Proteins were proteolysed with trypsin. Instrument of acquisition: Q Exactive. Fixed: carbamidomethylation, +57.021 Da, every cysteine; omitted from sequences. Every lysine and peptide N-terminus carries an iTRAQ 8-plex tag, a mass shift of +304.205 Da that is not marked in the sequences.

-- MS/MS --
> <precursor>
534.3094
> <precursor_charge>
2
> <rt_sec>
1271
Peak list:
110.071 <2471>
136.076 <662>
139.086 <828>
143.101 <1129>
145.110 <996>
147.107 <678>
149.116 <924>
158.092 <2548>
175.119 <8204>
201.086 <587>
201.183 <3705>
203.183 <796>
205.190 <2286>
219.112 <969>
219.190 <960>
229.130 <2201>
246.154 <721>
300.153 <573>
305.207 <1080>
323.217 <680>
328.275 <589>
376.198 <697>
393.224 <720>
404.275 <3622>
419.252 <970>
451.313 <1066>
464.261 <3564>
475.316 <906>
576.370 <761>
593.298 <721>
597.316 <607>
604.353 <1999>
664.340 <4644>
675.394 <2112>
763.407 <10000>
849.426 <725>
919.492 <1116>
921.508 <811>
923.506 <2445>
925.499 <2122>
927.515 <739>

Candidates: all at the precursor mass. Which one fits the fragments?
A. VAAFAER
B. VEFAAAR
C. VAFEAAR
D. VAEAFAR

D, sequence VAEAFAR.

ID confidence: near certain
Annotated peaks: 158.092 y1-NH3; 175.119 y1; 201.086 int. AE; 219.112 int. AF; 229.130 y2-NH3; 246.154 y2; 376.198 y3-NH3; 393.224 y3; 404.275 b1; 464.261 y4; 475.316 b2; 576.370 a3; 593.298 y5; 604.353 b3; 664.340 y6; 675.394 b4